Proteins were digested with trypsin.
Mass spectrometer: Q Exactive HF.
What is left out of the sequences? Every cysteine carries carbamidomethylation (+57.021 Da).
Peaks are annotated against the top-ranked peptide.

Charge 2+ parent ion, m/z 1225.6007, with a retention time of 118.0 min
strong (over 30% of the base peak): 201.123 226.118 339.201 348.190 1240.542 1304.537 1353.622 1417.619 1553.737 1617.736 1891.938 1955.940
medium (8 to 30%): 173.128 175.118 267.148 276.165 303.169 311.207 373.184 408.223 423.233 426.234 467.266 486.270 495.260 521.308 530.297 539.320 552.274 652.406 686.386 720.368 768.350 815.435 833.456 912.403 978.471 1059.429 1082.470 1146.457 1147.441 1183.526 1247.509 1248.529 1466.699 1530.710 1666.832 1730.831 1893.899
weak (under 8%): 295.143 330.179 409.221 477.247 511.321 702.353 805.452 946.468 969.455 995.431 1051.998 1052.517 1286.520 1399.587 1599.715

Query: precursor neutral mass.
M = (m/z − 1.00728) × 2 = 2449.187 Da.

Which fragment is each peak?
a2 = 173.128 | y1 = 175.118 | b2 = 201.123 | internal-PQ = 226.118 | internal-FF-28 = 267.148 | y2 = 276.165 | internal-FF = 295.143 | b3-18 = 330.179 | internal-PQI = 339.201 | b3 = 348.190 | internal-FPQ = 373.184 | y3 = 423.233 | internal-PQIS = 426.234 | a4 = 467.266 | b4-18 = 477.247 | internal-FPQI = 486.270 | b4 = 495.260 | internal-PQISI = 539.320 | y4 = 552.274 | b6-18 = 702.353 | b6 = 720.368 | y6 = 768.350 | b7-18 = 815.435 | b7 = 833.456 | y8 = 912.403 | y18-64^2 = 946.468 | y18-18^2 = 969.455 | y18^2 = 978.471 | y19^2 = 1051.998 | y9 = 1059.429 | y10-64 = 1082.470 | y10 = 1146.457 | y11-64 = 1183.526 | y12-64 = 1240.542 | y11 = 1247.509 | y12-18 = 1286.520 | y12 = 1304.537 | y13-64 = 1353.622 | y13 = 1417.619 | y14-64 = 1466.699 | y14 = 1530.710 | y15-64 = 1553.737 | y15-18 = 1599.715 | y15 = 1617.736 | y16-64 = 1666.832 | y16 = 1730.831 | y18-64 = 1891.938 | y18 = 1955.940

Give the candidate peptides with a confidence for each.
- SLFFPQISILGTSM[+15.9949]GSSEEFTR (0.99)